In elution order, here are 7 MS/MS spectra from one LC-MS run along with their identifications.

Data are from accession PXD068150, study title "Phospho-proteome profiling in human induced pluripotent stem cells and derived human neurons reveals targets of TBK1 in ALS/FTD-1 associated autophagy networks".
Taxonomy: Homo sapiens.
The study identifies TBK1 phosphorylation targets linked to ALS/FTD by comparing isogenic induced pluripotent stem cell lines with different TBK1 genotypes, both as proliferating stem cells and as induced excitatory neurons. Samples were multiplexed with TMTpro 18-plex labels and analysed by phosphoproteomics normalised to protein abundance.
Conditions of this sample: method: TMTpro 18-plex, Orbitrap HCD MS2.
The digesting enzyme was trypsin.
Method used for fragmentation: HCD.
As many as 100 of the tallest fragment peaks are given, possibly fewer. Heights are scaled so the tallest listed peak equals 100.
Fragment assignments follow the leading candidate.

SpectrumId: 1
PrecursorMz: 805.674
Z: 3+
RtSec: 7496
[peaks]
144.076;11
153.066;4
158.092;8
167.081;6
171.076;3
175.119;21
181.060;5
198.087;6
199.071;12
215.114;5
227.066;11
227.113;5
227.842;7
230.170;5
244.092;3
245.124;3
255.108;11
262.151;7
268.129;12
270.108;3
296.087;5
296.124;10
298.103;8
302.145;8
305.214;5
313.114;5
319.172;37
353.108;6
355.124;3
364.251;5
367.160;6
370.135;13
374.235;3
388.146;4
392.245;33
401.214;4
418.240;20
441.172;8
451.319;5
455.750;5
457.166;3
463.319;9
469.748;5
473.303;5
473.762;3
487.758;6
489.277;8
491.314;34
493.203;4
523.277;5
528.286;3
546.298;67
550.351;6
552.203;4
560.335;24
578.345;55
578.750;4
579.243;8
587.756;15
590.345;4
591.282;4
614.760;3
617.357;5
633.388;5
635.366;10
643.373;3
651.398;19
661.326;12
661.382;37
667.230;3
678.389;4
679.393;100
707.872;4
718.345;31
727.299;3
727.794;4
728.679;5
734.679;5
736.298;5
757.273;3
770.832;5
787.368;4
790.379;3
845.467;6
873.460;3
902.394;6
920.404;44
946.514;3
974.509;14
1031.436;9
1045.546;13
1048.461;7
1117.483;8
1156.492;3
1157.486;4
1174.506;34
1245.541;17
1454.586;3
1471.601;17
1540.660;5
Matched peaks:
- 679.393: b4
- 546.298: y6
- 578.345: b3
- 920.404: y10
- 661.382: b4-18
- 319.172: y3
- 491.314: b2
- 1174.506: y13-98
- 392.245: b1
- 718.345: y8
- 560.335: b3-18
- 175.119: y1
- 418.240: y4
- 651.398: a4
- 1245.541: y14-98
- 587.756: y13-98^2+
- 974.509: b7-98
- 1045.546: b8-98
- 661.326: y7
- 1031.436: y11-17
- 463.319: a2
- 302.145: y3-17
- 489.277: y5
- 1117.483: y12-98
- 158.092: y1-17
- 1048.461: y11
- 262.151: y2
- 550.351: a3
- 902.394: y10-18
- 845.467: b6-98
- 473.303: b2-18
- 305.214: whole tag
- 364.251: a1
- 787.368: y9-18
- 388.146: int(QDSG)
- 401.214: y4-17
- 528.286: y6-18
- 245.124: y2-17
- 244.092: int(QD)
Likeliest peptide: (+304.21)-SVSTPS(+79.97)EAGS(+79.97)QDSGDGAVGSR - fairly high, 95%
Matched intensity: 68% | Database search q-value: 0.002 | Source protein: Cytoplasmic dynein 1 intermediate chain 2 (DYNC1I2, Q13409) | Protein positions: 92-112 | Protein's organism: Homo sapiens | Neutral mass: 2414.000 Da

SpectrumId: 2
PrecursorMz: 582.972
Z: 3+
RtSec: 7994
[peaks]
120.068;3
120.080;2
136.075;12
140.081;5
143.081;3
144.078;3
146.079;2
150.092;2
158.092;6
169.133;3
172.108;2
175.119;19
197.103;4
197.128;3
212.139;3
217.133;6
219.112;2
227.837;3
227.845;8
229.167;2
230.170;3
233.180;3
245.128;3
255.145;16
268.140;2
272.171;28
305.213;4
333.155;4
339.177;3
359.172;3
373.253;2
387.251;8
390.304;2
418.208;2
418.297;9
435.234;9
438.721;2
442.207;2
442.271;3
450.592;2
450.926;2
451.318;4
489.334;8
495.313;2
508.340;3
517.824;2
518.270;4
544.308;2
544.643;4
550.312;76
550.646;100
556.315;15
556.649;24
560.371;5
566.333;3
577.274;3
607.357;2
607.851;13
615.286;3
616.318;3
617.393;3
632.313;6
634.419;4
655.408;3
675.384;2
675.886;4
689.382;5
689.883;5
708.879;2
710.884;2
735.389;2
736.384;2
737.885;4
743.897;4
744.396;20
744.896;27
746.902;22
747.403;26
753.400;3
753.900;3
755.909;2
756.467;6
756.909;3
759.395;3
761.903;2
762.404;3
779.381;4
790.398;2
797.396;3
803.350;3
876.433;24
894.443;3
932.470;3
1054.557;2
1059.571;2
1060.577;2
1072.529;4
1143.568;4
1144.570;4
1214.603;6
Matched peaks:
- 550.646: precursor-98^3+ isotope
- 550.312: precursor-98^3+
- 272.171: y2
- 876.433: y7-98
- 175.119: y1
- 255.145: y2-17
- 607.851: b9-98^2+
- 136.075: Imm-Y
- 435.234: y3
- 418.297: b1
- 387.251: b5^2+
- 489.334: b2
- 756.467: b5-17
- 158.092: y1-17
- 632.313: y5-98
- 689.883: b10-98^2+ isotope
- 560.371: b3
- 689.382: b10-98^2+
- 779.381: y6-98
- 518.270: y4-98
- 305.213: whole tag
- 566.333: b8^2+
- 359.172: int(PFN)
- 617.393: b4
- 616.318: y11-98^2+
- 438.721: y7-98^2+
- 120.080: Imm-F
- 390.304: a1
- 418.208: y3-17
Likeliest peptide: (+304.21)-LAAGRPFNT(+79.97)YPR - high, 99%
Matched intensity: 54% | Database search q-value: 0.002 | Source protein: Serine/threonine-protein kinase PAK 4 (PAK4, O96013) | Protein positions: 199-210 | Protein's organism: Homo sapiens | Neutral mass: 1745.894 Da

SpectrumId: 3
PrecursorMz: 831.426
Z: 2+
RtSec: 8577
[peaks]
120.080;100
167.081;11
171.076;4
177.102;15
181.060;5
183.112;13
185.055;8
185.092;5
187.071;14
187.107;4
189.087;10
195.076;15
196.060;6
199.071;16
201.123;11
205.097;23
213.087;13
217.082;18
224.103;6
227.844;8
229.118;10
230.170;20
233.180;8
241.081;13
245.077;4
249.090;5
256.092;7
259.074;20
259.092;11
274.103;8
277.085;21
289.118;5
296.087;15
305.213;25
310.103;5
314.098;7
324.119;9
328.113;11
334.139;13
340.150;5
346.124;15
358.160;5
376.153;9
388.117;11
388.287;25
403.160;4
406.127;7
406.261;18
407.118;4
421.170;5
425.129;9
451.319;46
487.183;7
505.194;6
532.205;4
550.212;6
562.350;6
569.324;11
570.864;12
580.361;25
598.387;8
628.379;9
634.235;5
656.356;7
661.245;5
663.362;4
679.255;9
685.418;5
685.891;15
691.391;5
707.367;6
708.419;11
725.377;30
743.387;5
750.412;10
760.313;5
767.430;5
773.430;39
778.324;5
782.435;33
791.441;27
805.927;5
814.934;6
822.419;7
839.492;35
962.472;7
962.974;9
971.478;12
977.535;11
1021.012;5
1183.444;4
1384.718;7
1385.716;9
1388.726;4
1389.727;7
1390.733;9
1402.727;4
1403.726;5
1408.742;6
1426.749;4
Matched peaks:
- 120.080: Imm-F
- 451.319: y1
- 839.492: y5
- 782.435: precursor-98^2+
- 725.377: b4-98
- 305.213: whole tag
- 406.261: b1
- 569.324: b2
- 598.387: y2
- 822.419: precursor-18^2+
- 656.356: b3
- 685.418: y3
Likeliest peptide: (+304.21)-TYSS(+79.97)PGSFK(+304.21) - high, 98%
Matched intensity: 28% | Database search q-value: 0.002 | Source protein: Zinc finger CCHC domain-containing protein 7 (ZCCHC7, Q8N3Z6) | Protein positions: 479-487 | Protein's organism: Homo sapiens | Neutral mass: 1660.837 Da

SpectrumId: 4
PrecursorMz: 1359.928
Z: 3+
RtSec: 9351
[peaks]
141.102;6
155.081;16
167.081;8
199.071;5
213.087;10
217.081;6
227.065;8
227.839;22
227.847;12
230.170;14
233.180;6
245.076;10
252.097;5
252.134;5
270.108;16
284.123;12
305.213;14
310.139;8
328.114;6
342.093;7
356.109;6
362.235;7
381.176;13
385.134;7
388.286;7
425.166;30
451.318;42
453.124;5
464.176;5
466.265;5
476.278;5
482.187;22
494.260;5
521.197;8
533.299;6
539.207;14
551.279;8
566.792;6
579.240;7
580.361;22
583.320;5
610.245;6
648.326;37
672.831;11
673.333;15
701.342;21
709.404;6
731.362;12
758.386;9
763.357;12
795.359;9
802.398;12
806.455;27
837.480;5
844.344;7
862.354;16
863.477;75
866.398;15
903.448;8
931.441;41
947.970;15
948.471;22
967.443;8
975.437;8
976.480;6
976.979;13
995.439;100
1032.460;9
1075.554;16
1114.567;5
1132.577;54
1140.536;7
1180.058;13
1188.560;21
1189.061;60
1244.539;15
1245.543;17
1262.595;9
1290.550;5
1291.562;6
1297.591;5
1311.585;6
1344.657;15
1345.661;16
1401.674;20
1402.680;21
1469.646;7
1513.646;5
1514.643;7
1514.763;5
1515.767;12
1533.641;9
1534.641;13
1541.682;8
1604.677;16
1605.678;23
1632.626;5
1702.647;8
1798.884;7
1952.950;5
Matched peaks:
- 995.439: b8
- 863.477: y5
- 1132.577: y8
- 451.318: y1
- 931.441: b8-64
- 648.326: b5
- 425.166: int(PPDD)
- 806.455: y4
- 1605.678: b15-98 isotope
- 580.361: y2
- 948.471: y16^2+ isotope
- 482.187: int(PPDDG)
- 1188.560: y21^2+
- 1402.680: y11 isotope
- 701.342: y11^2+
- 1401.674: y11
- 1345.661: y10 isotope
- 1604.677: b15-98
- 1075.554: y7
- 270.108: int(DGP)
- 155.081: int(GP)
- 866.398: b7
- 1344.657: y10
- 947.970: y16^2+
- 673.333: y10^2+ isotope
- 539.207: int(PDGPDG)
- 305.213: whole tag
- 381.176: int(DAPP)
- 1534.641: b14-98 isotope
- 284.123: int(DAP)
- 731.362: b6-64
- 802.398: b7-64
- 672.831: y10^2+
- 213.087: int(PD)
- 795.359: b6
- 1533.641: b14-98
- 310.139: int(PPD)
- 551.279: int(PPGELG)
- 967.443: a8
- 1702.647: b15
- 385.134: int(PDDG)
- 579.240: int(PPDDGP)
- 362.235: b1
- 566.792: y8^2+
- 1291.562: b11-98 isotope
- 328.114: int(PDD)
- 976.480: y17^2+
- 533.299: b4
- 709.404: y3
- 1114.567: y8-18
- 494.260: int(PPGEL)
- 1290.550: b11-98
- 476.278: b3
- 1514.763: y12
- 252.134: int(GPP)
Likeliest peptide: (+304.21)-GGGGDM(+15.99)AEPS(+79.97)EAGDAPPDDGPPGELGPDGPDGPEEK(+304.21) - high, 99%
Matched intensity: 69% | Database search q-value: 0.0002 | Source protein: U1 small nuclear ribonucleoprotein 70 kDa (SNRNP70, P08621) | Protein positions: 311-346 | Protein's organism: Homo sapiens | Neutral mass: 4076.762 Da

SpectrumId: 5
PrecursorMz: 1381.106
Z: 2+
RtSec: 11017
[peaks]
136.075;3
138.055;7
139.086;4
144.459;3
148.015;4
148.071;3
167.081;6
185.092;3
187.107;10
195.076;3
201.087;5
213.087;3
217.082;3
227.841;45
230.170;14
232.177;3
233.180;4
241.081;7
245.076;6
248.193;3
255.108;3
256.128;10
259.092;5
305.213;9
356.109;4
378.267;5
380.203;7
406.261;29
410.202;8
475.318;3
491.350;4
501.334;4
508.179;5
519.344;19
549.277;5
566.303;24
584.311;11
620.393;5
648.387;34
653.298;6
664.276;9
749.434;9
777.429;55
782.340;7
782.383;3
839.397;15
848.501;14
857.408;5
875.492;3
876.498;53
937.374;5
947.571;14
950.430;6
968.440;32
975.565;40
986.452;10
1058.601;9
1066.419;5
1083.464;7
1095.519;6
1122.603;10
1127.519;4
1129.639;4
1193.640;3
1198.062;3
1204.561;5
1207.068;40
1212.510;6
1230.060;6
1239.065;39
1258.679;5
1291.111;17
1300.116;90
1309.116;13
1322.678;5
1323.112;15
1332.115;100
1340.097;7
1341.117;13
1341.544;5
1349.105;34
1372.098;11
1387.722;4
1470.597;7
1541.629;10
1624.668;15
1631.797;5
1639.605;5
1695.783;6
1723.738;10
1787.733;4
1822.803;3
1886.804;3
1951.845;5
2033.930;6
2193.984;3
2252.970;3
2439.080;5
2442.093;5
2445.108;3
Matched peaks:
- 1332.115: precursor-98^2+
- 777.429: b4
- 876.498: b5
- 975.565: b6
- 1239.065: b20-98^2+
- 648.387: b3
- 1349.105: precursor-64^2+
- 968.440: y10-98
- 406.261: b1
- 566.303: y6-98
- 519.344: b2
- 839.397: y9-98
- 848.501: a5
- 947.571: a6
- 1372.098: precursor-18^2+
- 187.107: y2
- 1541.629: y15-98
- 256.128: y3-98
- 1122.603: b7
- 305.213: whole tag
- 749.434: a4
- 1058.601: b7-64
- 664.276: y6
- 410.202: y5-98
- 1470.597: y14-98
- 241.081: int(EE-18)
- 1083.464: y11-98
- 245.076: int(ED)
- 1695.783: b12
- 1212.510: y12-98
- 2033.930: b16-64
- 259.092: int(EE)
- 1258.679: b9-64
- 378.267: a1
- 937.374: y9
- 620.393: a3
- 1066.419: y10
- 1341.544: y13-98
- 1639.605: y15
- 1322.678: b9
- 508.179: y5
- 1631.797: b12-64
- 201.087: int(AE)
- 1204.561: b19^2+
- 491.350: a2
- 1129.639: b8-64
- 1127.519: b17^2+
- 501.334: b2-18
- 1787.733: y17-98
- 1387.722: b10-64
- 217.082: int(TD)
- 1193.640: b8
- 782.383: y8-98
- 1886.804: y18-98
Likeliest peptide: (+304.21)-TLEEVVM(+15.99)AEEEDEGTDRPGS(+79.97)PA - high, 99%
Matched intensity: 63% | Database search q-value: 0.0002 | Source protein: SAC3 domain-containing protein 1 (SAC3D1, A6NKF1) | Protein positions: 383-404 | Protein's organism: Homo sapiens | Neutral mass: 2760.197 Da

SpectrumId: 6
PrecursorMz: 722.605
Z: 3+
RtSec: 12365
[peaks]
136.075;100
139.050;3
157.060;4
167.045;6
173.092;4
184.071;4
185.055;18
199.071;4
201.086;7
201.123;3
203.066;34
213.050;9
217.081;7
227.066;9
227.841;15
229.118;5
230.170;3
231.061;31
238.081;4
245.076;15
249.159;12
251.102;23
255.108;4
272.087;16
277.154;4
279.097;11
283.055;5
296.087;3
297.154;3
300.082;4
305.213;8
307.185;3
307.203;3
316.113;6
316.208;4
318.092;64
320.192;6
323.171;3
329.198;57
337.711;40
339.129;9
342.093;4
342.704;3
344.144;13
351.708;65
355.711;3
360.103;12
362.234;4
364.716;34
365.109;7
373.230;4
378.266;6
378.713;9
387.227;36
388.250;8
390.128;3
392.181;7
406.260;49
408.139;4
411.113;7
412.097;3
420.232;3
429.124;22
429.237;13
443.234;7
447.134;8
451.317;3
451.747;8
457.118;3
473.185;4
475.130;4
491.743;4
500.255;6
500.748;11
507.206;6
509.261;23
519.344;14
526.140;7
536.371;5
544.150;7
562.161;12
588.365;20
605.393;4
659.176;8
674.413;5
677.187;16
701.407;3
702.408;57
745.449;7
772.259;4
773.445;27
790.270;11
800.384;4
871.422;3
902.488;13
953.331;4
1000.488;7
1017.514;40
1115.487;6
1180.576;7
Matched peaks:
- 136.075: Imm-Y
- 318.092: y3-98
- 702.408: b4-98
- 406.260: b1
- 1017.514: b7-98
- 203.066: y2-98
- 773.445: b5-98
- 588.365: b3-98
- 677.187: y6-98
- 519.344: b2
- 344.144: int(LDD)
- 902.488: b6-98
- 562.161: y5-98
- 360.103: int(DDE)
- 790.270: y7-98
- 305.213: whole tag
- 447.134: y4-98
- 1180.576: b8-98
- 392.181: int(DYL)
- 1115.487: b7
- 316.113: int(AED)
- 378.266: a1
- 507.206: int(DYLD)
- 473.185: int(LDDE)
- 342.093: int(DDE-18)
- 953.331: y8-98
- 800.384: b4
- 408.139: int(EDY)
- 475.130: int(DDED)
- 390.128: int(EDY-18)
- 871.422: b5
Likeliest peptide: (+304.21)-TLS(+79.97)NAEDYLDDEDS(+79.97)D - high, 99%
Matched intensity: 45% | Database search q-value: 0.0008 | Source protein: Osteoclast-stimulating factor 1 (OSTF1, Q92882) | Protein positions: 200-214 | Protein's organism: Homo sapiens | Neutral mass: 2164.793 Da

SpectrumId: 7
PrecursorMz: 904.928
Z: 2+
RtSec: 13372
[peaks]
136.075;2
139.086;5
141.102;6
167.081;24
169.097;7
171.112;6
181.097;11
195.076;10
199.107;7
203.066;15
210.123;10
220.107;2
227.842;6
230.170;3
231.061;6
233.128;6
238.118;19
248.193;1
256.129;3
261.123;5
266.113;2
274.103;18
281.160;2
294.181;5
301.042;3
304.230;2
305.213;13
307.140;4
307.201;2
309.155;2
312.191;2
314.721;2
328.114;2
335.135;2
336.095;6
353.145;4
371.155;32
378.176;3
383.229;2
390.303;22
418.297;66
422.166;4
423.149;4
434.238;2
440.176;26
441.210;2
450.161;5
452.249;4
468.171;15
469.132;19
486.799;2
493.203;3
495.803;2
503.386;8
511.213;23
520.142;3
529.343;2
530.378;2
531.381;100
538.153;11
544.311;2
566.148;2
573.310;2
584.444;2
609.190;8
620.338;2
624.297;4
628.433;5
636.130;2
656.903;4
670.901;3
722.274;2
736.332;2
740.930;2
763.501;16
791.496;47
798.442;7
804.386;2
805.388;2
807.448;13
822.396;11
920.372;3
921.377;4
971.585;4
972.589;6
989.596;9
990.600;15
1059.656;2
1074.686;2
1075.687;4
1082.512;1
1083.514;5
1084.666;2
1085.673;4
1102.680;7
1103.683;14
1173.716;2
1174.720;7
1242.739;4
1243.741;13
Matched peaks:
- 531.381: b2
- 418.297: b1
- 791.496: b4
- 371.155: y4-98
- 390.303: a1
- 469.132: y4
- 274.103: y3-98
- 763.501: a4
- 203.066: y2-98
- 305.213: whole tag
- 181.097: int(PT-18)
- 538.153: y5-98
- 989.596: b6
- 503.386: a2
- 609.190: y6-98
- 199.107: int(PT)
- 1102.680: b7
- 169.097: int(PA)
- 336.095: int(AS(+79.97)P)
- 141.102: int(PA-28)
- 171.112: int(PT-28)
- 233.128: int(PY-28)
- 628.433: b3
- 294.181: int(PTL-18)
- 261.123: int(PY)
- 971.585: b6-18
- 1242.739: b9-98
- 920.372: y9-98
- 301.042: y2
- 312.191: int(PTL)
- 1173.716: b8
- 1074.686: a7
- 136.075: Imm-Y
- 722.274: y7-98
- 383.229: int(PTLA)
- 636.130: y5
- 1084.666: b7-18
Likeliest peptide: (+304.21)-LLPYPTLAS(+79.97)PAS(+79.97)D - high, 99%
Matched intensity: 58% | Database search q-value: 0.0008 | Source protein: TCF3 fusion partner (TFPT, P0C1Z6) | Protein positions: 241-253 | Protein's organism: Homo sapiens | Neutral mass: 1807.841 Da